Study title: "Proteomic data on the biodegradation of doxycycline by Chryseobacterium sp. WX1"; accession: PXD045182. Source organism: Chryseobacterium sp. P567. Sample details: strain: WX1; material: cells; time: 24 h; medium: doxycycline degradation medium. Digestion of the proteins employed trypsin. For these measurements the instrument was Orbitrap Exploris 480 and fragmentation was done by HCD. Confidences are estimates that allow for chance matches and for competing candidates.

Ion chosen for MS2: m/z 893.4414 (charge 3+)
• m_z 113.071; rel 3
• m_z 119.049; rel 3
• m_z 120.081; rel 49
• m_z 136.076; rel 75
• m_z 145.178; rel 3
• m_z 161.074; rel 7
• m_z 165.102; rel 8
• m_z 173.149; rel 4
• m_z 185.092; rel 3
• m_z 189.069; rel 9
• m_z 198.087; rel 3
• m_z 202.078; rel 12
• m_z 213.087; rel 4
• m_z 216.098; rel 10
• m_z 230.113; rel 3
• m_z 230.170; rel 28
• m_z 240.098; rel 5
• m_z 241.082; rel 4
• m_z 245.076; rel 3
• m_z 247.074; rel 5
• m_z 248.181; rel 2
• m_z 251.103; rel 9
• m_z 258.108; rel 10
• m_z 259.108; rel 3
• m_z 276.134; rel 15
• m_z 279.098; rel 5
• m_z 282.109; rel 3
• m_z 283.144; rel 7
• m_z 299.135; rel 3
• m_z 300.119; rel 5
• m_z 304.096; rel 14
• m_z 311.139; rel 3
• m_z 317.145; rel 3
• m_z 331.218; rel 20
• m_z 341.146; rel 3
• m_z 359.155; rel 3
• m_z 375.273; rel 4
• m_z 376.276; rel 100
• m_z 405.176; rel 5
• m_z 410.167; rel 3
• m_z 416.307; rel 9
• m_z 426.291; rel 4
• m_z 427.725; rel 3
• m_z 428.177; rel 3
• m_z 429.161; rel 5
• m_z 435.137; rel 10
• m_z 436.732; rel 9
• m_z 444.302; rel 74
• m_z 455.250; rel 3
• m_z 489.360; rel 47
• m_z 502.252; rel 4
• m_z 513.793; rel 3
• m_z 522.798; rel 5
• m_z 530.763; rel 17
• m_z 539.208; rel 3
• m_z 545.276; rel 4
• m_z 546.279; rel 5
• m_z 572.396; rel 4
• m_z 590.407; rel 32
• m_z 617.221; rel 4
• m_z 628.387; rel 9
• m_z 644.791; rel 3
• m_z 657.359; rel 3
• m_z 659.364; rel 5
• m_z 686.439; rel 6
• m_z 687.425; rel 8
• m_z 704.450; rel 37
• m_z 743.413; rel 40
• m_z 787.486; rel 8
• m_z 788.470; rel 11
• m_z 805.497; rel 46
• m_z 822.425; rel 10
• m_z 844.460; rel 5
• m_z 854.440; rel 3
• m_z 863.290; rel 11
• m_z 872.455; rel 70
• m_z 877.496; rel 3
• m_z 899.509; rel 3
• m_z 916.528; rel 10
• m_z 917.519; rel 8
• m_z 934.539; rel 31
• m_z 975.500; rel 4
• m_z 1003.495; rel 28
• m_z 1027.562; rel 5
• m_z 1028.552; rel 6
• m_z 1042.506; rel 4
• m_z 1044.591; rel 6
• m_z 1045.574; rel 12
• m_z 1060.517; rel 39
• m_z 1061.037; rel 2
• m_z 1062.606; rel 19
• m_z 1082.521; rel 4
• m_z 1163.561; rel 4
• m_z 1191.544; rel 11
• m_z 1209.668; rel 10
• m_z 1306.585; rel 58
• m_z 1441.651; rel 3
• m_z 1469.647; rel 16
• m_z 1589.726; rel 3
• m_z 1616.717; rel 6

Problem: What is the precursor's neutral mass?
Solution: It is 2677.302 Da, since (m/z − 1.00728) × 3 gives that value.

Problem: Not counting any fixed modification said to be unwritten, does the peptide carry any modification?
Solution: Yes, modified as follows: a TMT 6/10/11-plex tag on the N-terminus and a TMT 6/10/11-plex tag on K19.

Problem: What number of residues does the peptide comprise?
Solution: A total of 19 residues.

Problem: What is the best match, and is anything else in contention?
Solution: (+229.16)-TIPSDEMGMDYFQETNTIK(+229.16), 99%

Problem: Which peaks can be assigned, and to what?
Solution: y_1+ at 376.28, imm Y at 136.08, b_2+ at 444.30, b_6+ at 872.46, b_10+ at 1306.59, imm F at 120.08, y_2+ at 489.36, y_5+ at 805.50, b_5+ at 743.41, b_8+ at 1060.52, y_4+ at 704.45, y_3+ at 590.41, y_6+ at 934.54, b_7+ at 1003.50, whole tag at 230.17, b_1+ at 331.22, y_7+ at 1062.61, b_11+ at 1469.65, internal FQ at 276.13, internal GMD at 304.10, y_7-NH3+ at 1045.57, y_5-NH3+ at 788.47, internal MGMD at 435.14, internal TN at 216.10, internal QE at 258.11, y_8+ at 1209.67, y_6-H2O+ at 916.53, a_2+ at 416.31, internal MG at 189.07, b_4+ at 628.39, internal DY-CO at 251.10, y_4-NH3+ at 687.43, y_6-NH3+ at 917.52, y_5-H2O+ at 787.49, internal YF-CO at 283.14, internal MG-CO at 161.07, b_12+ at 1616.72, y_7-H2O+ at 1044.59, y_4-H2O+ at 686.44, internal PSDE at 429.16, a_6+ at 844.46, internal FQE at 405.18, internal MD at 247.07, y_7-H2O++ at 522.80, internal PSD at 300.12, internal QE-H2O at 240.10, internal DY at 279.10, internal PSDEMG at 617.22, b_2-H2O+ at 426.29, y_3-H2O+ at 572.40, a_7+ at 975.50, b_8-H2O+ at 1042.51, internal QE-CO at 230.11, internal TN-H2O at 198.09, internal DE at 245.08, b_6-H2O+ at 854.44, internal TNT at 317.15, internal TNT-H2O at 299.14, a_11+ at 1441.65, internal YF at 311.14, internal PSD-H2O at 282.11, internal QET-H2O at 341.15, internal PS at 185.09, internal QET at 359.16

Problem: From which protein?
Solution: Pyruvate dehydrogenase (AOB46_10020, A0A0N0ZX73, Chryseobacterium indologenes), residues 99 to 117 (not unique: other genes encoding it, 2).

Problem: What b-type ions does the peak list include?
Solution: b1, b2, b4, b5, b6, b7, b8, b10, b11 and b12.

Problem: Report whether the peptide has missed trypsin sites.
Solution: Missed sites: 0.